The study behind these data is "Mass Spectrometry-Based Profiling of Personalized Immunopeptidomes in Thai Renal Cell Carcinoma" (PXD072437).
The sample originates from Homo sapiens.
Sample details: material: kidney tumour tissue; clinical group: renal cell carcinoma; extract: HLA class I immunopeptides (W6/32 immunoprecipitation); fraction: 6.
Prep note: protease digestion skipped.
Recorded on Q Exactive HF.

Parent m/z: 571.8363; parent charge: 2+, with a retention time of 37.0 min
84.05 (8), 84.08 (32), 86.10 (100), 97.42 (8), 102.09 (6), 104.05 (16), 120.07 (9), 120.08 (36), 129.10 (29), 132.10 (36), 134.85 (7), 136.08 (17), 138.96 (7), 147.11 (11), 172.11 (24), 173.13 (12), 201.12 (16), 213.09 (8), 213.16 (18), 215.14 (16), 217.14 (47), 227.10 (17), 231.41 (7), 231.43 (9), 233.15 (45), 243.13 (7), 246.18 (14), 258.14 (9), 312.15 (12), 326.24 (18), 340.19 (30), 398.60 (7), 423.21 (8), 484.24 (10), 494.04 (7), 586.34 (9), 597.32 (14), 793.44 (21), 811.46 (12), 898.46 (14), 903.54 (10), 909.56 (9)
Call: KEPEIITVTL (very strong)
Mods: none
Mass error: -1.2 ppm
Intensity explained: 44%
Bond coverage: 6 of 9
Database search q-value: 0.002
Organism: Homo sapiens
Assigned peaks:
132.10,y1
233.15,y2
258.14,b2
484.24,b4
597.32,b5
811.46,b7
215.14,y2-H2O
793.44,b7-H2O
340.19,PEI internal
84.05,E-H2O immonium
84.08,K-NH3 immonium
86.10,L/I immonium